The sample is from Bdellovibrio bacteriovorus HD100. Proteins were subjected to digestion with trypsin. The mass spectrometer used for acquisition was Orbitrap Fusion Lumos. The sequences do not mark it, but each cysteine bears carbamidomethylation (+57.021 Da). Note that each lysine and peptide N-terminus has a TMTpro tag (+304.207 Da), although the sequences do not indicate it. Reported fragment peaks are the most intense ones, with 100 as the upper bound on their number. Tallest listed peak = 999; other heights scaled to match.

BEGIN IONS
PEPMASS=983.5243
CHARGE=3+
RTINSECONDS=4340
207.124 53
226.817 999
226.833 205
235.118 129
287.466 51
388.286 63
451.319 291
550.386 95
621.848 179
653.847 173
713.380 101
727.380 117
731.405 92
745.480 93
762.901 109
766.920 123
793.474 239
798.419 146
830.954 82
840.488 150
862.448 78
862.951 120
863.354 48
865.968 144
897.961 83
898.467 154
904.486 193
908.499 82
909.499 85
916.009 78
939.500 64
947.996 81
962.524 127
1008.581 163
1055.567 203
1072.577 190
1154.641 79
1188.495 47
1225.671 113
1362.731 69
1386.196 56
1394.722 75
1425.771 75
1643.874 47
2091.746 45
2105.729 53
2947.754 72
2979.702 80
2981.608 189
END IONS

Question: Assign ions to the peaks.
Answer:
451.319	y1
550.386	y2
653.847	b9²⁺
727.380	b10²⁺
762.901	b11²⁺
793.474	y5
798.419	b12²⁺
840.488	b5-CH4SO
862.448	b13²⁺
862.951	b13²⁺ 13C
897.961	b14²⁺
898.467	b14²⁺ 13C
904.486	b5
908.499	y6
909.499	y6 13C
1008.581	b7-CH4SO
1055.567	y7
1072.577	b7
1154.641	y8
1225.671	y9

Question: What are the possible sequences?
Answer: PM[+15.9949]INQPAPHFAAQAVFDGGEVK
Chance of being right: 0.99

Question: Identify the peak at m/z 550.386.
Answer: At m/z 550.386 the ion is y2, which denotes the last 2 residues (VK), charge 1+.

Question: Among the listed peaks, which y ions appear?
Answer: y1, y2, y5, y6, y7, y8 and y9.

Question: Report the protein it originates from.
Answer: Thioredoxin peroxidase (Bd3525, Q6MHL7), residues 2 to 23.